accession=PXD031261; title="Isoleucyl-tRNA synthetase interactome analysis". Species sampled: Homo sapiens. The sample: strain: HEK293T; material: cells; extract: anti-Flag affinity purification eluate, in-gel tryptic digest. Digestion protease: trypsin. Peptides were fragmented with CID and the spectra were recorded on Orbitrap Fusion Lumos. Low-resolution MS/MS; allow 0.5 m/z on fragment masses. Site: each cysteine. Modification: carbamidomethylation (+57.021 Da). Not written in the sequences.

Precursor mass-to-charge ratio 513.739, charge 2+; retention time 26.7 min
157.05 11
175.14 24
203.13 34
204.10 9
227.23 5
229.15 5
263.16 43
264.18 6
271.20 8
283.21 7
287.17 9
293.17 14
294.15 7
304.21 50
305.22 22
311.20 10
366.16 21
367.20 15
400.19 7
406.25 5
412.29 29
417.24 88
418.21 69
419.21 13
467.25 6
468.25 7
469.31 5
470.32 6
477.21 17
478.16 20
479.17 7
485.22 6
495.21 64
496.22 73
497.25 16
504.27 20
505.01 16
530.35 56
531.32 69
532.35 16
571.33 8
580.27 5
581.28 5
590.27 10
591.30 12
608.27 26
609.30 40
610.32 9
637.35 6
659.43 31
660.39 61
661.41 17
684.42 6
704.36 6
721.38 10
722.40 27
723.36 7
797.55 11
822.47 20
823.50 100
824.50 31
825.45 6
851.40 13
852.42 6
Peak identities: y1-18 (157.05); y1 (175.14); y2-17 (287.17); y2 (304.21); b3 (367.20); y3-18 (400.19); a4 (467.25); b4-18 (477.21); b4-17 (478.16); b4-17 isotope (479.17); b4 (495.21); prec-18^2 (505.01); b5-18 (591.30); b5 (609.30); b5 isotope (610.32); y5 (660.39); y5 isotope (661.41); b6 (723.36); y6 (797.55); b7 (852.42)
Leading candidate: NDHKNNER (99%)
Molecular formula: C39H63N17O16 | Calculated mass: 1025.4639 Da | Share of listed intensity explained: 29% | Bonds covered: 6 of 7 | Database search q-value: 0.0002